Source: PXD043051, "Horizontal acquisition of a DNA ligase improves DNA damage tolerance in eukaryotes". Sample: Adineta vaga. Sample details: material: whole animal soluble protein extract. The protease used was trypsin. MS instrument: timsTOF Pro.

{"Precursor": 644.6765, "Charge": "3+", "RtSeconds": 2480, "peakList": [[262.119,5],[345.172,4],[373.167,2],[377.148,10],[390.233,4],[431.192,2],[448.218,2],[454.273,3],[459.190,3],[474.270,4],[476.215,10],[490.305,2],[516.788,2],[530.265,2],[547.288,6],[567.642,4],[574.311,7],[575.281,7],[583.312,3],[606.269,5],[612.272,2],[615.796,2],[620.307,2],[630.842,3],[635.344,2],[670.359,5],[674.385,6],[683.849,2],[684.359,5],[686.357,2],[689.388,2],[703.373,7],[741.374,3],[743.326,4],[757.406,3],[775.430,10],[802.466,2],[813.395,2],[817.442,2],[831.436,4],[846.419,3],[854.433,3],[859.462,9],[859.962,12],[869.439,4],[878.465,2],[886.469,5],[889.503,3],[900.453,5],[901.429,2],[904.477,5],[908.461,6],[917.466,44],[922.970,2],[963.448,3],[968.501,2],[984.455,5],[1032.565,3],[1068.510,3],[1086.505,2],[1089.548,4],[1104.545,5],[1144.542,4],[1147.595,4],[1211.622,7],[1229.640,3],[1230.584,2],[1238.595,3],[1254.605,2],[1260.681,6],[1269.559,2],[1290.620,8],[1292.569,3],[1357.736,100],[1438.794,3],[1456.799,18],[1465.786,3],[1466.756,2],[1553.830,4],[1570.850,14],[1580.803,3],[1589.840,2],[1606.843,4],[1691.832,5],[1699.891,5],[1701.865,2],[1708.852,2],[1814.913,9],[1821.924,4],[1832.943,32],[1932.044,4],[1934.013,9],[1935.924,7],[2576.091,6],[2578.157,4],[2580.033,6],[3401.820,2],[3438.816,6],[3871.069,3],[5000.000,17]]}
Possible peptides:
1. VDFNVPLDKETGQVKDK - 0.99
PTMs: none
Chemical formula: C85H138N22O29
Mass error: +4.0 ppm
Intensity explained: 54%
Cleavages seen: 12 of 16
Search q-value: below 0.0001
Order taken from the database: G12-V14, K15-K17
Annotated peaks:
y3: 390.233
y6: 674.385
y7: 775.430
y8: 904.477
y9: 1032.565
y9²⁺: 516.788
y10: 1147.595
y10²⁺: 574.311
y11: 1260.681
y11²⁺: 630.842
y12: 1357.736
y13: 1456.799
y14: 1570.850
y15²⁺: 859.462
y16: 1832.943
b4: 476.215
b5: 575.281
b8: 900.453
y8-H2O: 886.469
y12-H2O²⁺: 670.359
y13-H2O: 1438.794
y14-NH3: 1553.830
y15-H2O: 1699.891
y16-H2O: 1814.913
y16-NH3²⁺: 908.461
b4-NH3: 459.190
a4: 448.218
a5: 547.288
int. FN: 262.119
int. DFN: 377.148
int. PLDKE: 583.312
int. PLDKET: 684.359
y15²⁺+i: 859.962